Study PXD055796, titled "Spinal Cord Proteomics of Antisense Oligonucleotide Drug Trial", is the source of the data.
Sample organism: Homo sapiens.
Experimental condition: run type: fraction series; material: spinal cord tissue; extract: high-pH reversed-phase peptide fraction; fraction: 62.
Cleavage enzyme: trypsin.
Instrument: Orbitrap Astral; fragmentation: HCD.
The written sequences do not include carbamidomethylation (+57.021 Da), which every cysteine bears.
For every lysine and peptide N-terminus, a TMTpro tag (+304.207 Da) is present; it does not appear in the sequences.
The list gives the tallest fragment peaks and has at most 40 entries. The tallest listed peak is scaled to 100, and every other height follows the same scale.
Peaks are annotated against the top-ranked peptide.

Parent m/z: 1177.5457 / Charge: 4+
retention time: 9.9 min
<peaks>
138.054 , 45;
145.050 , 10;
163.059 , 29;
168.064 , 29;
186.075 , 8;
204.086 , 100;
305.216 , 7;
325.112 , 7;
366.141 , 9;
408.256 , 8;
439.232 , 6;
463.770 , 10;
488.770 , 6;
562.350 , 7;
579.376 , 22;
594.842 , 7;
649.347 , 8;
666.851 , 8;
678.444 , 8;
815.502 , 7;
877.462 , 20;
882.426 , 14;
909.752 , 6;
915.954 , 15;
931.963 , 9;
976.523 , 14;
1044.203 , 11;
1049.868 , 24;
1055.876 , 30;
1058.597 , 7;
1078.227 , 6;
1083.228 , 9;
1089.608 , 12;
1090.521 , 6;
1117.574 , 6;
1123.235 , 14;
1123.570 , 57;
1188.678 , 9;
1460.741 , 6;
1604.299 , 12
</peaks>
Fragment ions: none
Assignment: not identified